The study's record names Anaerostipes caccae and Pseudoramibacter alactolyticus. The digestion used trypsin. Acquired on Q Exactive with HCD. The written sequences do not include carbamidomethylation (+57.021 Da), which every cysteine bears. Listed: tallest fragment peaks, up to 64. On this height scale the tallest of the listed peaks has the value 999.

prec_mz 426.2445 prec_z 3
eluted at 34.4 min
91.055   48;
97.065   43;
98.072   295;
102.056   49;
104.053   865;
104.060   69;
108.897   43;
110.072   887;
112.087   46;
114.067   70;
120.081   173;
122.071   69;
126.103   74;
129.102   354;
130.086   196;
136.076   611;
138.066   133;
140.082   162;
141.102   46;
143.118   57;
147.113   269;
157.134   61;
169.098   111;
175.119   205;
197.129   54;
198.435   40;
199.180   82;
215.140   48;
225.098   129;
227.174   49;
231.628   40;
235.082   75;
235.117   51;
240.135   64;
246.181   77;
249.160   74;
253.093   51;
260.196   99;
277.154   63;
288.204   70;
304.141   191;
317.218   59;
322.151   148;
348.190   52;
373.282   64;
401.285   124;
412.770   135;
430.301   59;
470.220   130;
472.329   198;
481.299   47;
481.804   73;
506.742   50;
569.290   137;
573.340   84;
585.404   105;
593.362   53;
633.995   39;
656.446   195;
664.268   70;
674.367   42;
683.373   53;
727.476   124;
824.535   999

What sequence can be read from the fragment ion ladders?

For precursor m/z 426.2445 and charge 3+: neutral mass 1275.712 Da.

Beginning at water plus a proton (19.018), read the y ions from the C-terminus:
y1 175.119: +156.101 = R
y2 288.204: +113.085 = L/I
y3 401.285: +113.081 = L/I
y4 472.329: +71.044 = A
y5 585.404: +113.075 = L/I
y6 656.446: +71.042 = A
y7 727.476: +71.030 = A
y8 824.535: +97.059 = P
MH+ minus the last y ion: 452.18 = an unassigned stretch

These singly charged ions give only part of the sequence: (452.18 Da)PAALALLR. Leu and Ile weigh the same, so both are written L.

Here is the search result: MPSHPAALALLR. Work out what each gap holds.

The gap of 452.18 is MPSH, calculated 452.184.
Whole peptide: calculated 1275.712 Da, measured 1275.712.

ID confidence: very high
Explained peaks: immonium M at 104.053, immonium H at 110.072, immonium R-NH3 at 112.087, internal-PA-CO at 141.102, internal-PA at 169.098, y(1) at 175.119, internal-LL-CO at 199.180, internal-SH at 225.098, internal-LL at 227.174, internal-HP at 235.117, internal-PAA at 240.135, y(2) at 288.204, internal-PSH-H2O at 304.141, internal-PSH at 322.151, y(3) at 401.285, y(8)^2 at 412.770, y(4) at 472.329, y(9)^2 at 481.299, y(11)^2 at 573.340, y(5) at 585.404, y(6) at 656.446, y(7) at 727.476, y(8) at 824.535
Likely also present: KPEDVIYLAVK [z=3] - y(1) at 147.113, y(2) at 246.181, y(3) at 317.218, y(4) at 430.301, b(4) at 470.220, b(5) at 569.290, y(5) at 593.362